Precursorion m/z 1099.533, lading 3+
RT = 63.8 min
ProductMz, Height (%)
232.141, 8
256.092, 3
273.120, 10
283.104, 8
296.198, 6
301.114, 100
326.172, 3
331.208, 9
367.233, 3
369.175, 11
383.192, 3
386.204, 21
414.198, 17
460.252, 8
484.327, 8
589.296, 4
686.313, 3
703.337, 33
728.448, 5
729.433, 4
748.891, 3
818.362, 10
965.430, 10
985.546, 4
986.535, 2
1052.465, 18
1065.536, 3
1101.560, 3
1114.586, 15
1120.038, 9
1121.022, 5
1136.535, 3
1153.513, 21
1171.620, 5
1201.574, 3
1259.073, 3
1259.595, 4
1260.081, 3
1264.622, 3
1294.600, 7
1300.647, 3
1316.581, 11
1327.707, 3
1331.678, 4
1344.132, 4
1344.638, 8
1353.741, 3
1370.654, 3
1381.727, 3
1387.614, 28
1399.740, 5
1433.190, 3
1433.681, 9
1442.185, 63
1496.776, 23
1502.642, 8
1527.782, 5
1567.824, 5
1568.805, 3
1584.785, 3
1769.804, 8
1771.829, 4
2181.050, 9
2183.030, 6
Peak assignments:
| m/z | ion |
|---|---|
| 232.141 | y2 |
| 273.120 | a3 |
| 283.104 | b3-H2O |
| 296.198 | internal PVV |
| 301.114 | b3 |
| 326.172 | internal PID |
| 331.208 | y3 |
| 367.233 | internal GIPV |
| 383.192 | internal GPID |
| 386.204 | a4 |
| 414.198 | b4 |
| 460.252 | y4 |
| 589.296 | y5 |
| 686.313 | y6-NH3 |
| 703.337 | y6 |
| 818.362 | y7 |
| 965.430 | y8 |
| 1052.465 | y9 |
| 1120.038 | y20^2+ |
| 1153.513 | y10 |
| 1259.073 | y22^2+ |
| 1294.600 | y23^2+ |
| 1316.581 | y11 |
| 1327.707 | b12 |
| 1344.132 | y24^2+ |
| 1344.638 | y24^2+ isotope |
| 1381.727 | b13-NH3 |
| 1387.614 | y12 |
| 1433.190 | y26-H2O^2+ |
| 1433.681 | y26-NH3^2+ |
| 1442.185 | y26^2+ |
| 1502.642 | y13 |
| 1527.782 | b14 |
| 1584.785 | b15 |
| 1769.804 | y16 |
Plausible peptides:
1) [Carbamidomethyl]-DAGIPVVAYDRLAEGPIDAYTSFDNEEVGR (moderate, 70%)
Precursor neutral mass: 3295.577 Da

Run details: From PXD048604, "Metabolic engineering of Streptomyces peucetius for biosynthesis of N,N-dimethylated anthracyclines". Sample organism: Streptomyces peucetius subsp. caesius. The peptides come from proteins digested with trypsin. Instrument: Q Exactive HF, HCD.